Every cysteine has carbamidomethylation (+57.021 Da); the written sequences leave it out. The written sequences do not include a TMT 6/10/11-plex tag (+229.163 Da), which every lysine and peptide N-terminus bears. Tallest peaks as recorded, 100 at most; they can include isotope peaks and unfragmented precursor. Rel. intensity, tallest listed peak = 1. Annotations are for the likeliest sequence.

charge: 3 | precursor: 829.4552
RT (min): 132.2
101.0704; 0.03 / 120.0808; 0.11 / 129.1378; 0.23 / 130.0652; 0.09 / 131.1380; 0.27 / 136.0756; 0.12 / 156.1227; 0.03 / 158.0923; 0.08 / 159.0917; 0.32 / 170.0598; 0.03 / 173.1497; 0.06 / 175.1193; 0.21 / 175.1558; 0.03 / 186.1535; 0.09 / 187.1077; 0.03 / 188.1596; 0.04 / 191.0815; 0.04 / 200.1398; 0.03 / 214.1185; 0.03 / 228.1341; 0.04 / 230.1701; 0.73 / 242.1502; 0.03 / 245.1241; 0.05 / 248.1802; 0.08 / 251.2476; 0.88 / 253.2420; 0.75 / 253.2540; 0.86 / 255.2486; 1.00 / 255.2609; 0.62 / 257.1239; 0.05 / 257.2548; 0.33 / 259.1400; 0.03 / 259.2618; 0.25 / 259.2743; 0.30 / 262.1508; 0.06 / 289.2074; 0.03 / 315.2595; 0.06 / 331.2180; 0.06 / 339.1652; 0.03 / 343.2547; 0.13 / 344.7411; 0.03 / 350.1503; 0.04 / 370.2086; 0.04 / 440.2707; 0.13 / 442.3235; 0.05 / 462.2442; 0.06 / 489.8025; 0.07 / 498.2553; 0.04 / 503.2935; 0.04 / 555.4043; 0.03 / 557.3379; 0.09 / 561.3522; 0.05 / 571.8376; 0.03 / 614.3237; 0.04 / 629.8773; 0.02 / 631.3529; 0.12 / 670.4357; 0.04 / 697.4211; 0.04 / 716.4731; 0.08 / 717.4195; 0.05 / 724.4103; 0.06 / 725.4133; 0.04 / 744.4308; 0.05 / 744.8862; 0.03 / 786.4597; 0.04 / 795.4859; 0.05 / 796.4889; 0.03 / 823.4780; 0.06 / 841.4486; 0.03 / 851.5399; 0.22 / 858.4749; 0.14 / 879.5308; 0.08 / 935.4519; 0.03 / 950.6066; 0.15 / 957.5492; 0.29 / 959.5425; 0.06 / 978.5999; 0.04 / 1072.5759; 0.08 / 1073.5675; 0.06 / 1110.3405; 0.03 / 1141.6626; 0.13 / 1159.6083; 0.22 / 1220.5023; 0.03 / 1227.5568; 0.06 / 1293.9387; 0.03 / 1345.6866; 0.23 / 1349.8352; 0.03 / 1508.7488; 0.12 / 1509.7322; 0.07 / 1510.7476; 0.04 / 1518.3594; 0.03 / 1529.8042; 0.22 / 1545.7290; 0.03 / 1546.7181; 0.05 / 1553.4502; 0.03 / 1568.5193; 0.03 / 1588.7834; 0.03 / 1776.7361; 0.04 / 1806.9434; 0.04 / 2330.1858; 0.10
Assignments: y1 +R 175.1193; y2 +S 262.1508; y4 +QI 503.2935; y5 +Q 631.3529; y6 +L 744.4308; y7 +N 858.4749; y8 +V 957.5492; y9 +D 1072.5759; y10 +S 1159.6083; y11 +W 1345.6866; y12 +Y 1508.7488; b2 +EK 716.4731; b3 +Y 879.5308; b3++ 440.2707; b4 +V 978.5999; b4++ 489.8025; b5 +Y 1141.6626; b8 +WSD 1529.8042; y1-NH3 158.0923; y2-NH3 245.1241; y5-NH3 614.3237; y7-NH3 841.4486; a1 331.2180; a3 851.5399; a4 950.6066; LQQ internal 370.2086; Imm-Q 101.0704; Imm-Y 136.0756; Imm-W 159.0917; tag ion 230.1701; reporter ion 129.1378; reporter ion 131.1380
Proposed peptides:
* EKYVYWSDVNLQQISR, probability 0.99
Elemental formula: C108[13C]8H178N26[15N]2O32; Monoisotopic mass: 2485.3371 Da; Error: +2.7 ppm; Intensity explained: 38%; Cleavages seen: 13 of 15; Order not shown by the fragments: E1-K2, Q13-I14

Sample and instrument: Sample: Mytilus galloprovincialis. Sample conditions: material: oocytes; multiplexed conditions: seawater control, DMSO 1.5 M, ethylene glycol 1.5 M, each cryoprotectant with flash freezing or monitored slow freezing; fraction: 6. Protease used: trypsin. Mass spectrometer: LTQ Orbitrap Elite.